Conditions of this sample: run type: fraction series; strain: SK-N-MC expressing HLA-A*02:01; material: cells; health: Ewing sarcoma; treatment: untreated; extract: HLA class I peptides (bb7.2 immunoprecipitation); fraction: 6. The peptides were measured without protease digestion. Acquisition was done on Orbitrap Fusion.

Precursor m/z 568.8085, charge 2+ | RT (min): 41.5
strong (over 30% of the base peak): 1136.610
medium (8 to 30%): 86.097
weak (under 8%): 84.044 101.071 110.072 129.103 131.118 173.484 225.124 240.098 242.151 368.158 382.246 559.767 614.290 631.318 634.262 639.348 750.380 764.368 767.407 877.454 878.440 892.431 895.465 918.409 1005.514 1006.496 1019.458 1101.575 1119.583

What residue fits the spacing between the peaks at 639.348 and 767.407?
Taking the difference yields 128.059, in agreement with glutamine (Q), residue mass 128.059.

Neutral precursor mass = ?
1135.602 Da, the result of (m/z minus 1.00728) times 2.

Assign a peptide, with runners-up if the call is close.
LQQQEQHLL
Assignment confidence: 99%

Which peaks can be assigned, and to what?
Imm-E-H2O	84.044
Imm-L/I	86.097
Imm-Q	101.071
Imm-H	110.072
b2-NH3	225.124
b2	242.151
y3	382.246
y5	639.348
y6-NH3	750.380
y6	767.407
y7-H2O	877.454
y7-NH3	878.440
b7	892.431
y7	895.465
b8	1005.514
y8-NH3	1006.496
precursor	1136.610